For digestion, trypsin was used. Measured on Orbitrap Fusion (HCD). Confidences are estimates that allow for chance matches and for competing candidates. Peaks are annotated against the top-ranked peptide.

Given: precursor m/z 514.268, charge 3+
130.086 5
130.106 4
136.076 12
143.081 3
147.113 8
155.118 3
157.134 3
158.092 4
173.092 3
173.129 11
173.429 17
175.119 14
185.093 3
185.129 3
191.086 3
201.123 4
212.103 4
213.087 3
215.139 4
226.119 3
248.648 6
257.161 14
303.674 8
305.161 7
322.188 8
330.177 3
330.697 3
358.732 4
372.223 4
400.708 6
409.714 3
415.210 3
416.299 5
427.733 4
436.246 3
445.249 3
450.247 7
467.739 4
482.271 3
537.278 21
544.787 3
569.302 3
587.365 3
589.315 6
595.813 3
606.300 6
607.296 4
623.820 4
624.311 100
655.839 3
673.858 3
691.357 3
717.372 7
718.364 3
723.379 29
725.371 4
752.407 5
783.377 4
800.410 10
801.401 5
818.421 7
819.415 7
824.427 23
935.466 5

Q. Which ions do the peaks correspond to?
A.
  158.092 y1-NH3
  173.129 internal-TV-CO
  175.119 y1
  201.123 internal-TV
  305.161 y2-NH3
  322.188 y2
  330.177 internal-KGGS
  400.708 b8-H2O^2
  409.714 b8^2
  450.247 y3
  467.739 y8-H2O^2
  537.278 y4
  589.315 b6
  606.300 y5-H2O
  624.311 y5
  717.372 b7
  723.379 y6
  800.410 b8-H2O
  801.401 b8-NH3
  818.421 b8
  824.427 y7
  935.466 y8-NH3

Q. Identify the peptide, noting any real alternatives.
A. KKGGSMQTVSSQFR
Confidence: 99%

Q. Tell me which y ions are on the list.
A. y1, y2, y3, y4, y5, y6 and y7.

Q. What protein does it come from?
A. LOW QUALITY PROTEIN: myosin heavy chain, fast skeletal muscle (LOC106569812, A0ABM3CV64, Salmo salar), residues 641 to 654; the same sequence is also encoded elsewhere (other genes: 35).

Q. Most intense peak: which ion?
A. Peak m/z 624.311 -> y5: the last 5 residues (SSQFR), charge 1+.